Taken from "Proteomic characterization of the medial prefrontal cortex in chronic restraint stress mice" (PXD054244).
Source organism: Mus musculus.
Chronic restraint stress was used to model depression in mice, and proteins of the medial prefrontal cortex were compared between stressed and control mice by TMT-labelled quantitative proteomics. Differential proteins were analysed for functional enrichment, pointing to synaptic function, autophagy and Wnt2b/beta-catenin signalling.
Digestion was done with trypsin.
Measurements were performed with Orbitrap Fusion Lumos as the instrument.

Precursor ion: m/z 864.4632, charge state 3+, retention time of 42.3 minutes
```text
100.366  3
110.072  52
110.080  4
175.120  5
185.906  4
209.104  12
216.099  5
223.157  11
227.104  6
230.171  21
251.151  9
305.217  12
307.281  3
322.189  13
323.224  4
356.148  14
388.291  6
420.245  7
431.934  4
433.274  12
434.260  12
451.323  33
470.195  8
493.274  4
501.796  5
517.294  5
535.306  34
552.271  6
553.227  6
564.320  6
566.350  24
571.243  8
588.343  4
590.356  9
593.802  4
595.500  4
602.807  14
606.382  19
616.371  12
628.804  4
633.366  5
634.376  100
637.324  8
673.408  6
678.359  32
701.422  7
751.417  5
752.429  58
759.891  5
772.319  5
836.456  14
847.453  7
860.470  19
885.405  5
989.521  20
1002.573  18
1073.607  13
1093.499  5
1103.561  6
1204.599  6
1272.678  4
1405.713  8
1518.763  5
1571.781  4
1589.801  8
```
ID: (+304.21)-ETVPEENTSNIAHLWDK(+304.21) (very high, 99%)
Calculated mass: 2590.3524 Da
Matched intensity: 67%
Bond coverage: 12 of 16
Source protein: Intermembrane lipid transfer protein VPS13A (Vps13a, Q5H8C4)
Observed mass: 2590.368 Da
Labelled peaks: y1+ (451.323) | y2+ (566.350) | y3+ (752.429) | y5+ (1002.573) | y5++ (501.796) | y6+ (1073.607) | b1+ (434.260) | b2+ (535.306) | b3+ (634.376) | b5+ (860.470) | b6+ (989.521) | b7+ (1103.561) | b8+ (1204.599) | b11+ (1518.763) | b12+ (1589.801) | y5-NH3++ (493.274) | b2-H2O+ (517.294) | b3-H2O+ (616.371) | b12-H2O+ (1571.781) | a3+ (606.382) | int(AH) (209.104) | int(NT) (216.099) | int(HL-CO) (223.157) | int(PE) (227.104) | int(HL) (251.151) | int(IAH) (322.189) | int(PEE) (356.148) | imm. H (110.072) | tag ion (305.217)